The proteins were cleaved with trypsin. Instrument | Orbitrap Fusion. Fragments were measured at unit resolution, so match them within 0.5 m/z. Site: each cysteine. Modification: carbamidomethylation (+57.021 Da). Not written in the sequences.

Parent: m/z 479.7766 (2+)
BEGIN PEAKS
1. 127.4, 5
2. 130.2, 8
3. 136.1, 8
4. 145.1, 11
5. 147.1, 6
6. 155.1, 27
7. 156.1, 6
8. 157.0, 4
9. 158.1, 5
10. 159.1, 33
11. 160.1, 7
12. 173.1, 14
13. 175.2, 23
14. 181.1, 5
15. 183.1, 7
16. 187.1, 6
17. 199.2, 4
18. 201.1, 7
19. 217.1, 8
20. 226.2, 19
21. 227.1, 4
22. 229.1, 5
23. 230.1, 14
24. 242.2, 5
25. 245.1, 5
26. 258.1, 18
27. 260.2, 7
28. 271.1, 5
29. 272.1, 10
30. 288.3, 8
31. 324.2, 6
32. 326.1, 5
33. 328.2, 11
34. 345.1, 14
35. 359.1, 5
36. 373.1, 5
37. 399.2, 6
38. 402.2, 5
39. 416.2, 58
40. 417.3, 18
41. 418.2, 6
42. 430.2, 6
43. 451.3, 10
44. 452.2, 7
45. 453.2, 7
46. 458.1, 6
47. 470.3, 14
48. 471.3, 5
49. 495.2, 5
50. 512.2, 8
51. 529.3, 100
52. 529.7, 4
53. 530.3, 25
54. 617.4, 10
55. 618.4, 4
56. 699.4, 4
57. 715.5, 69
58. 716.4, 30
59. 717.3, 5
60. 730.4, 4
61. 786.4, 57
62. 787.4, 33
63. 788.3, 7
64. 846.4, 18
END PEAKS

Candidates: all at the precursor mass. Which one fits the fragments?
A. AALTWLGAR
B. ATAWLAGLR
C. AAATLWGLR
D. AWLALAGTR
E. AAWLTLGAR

Candidate B. Tally of matched b and y ions: 2 for A, 9 for B, 4 for C, 2 for D and 2 for E.

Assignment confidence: 0.99
Ions assigned: 529.3 y5; 715.5 y6; 416.2 y4; 786.4 y7; 787.4 y7 iso1; 159.1 imm(W); 716.4 y6 iso1; 155.1 b2-H2O; 175.2 y1; 226.2 b3-H2O; 417.3 y4 iso1; 345.1 y3; 173.1 b2; 145.1 a2; 328.2 y3-NH3; 288.3 y2; 399.2 y4-NH3; 430.2 b4; 158.1 y1-NH3; 402.2 a4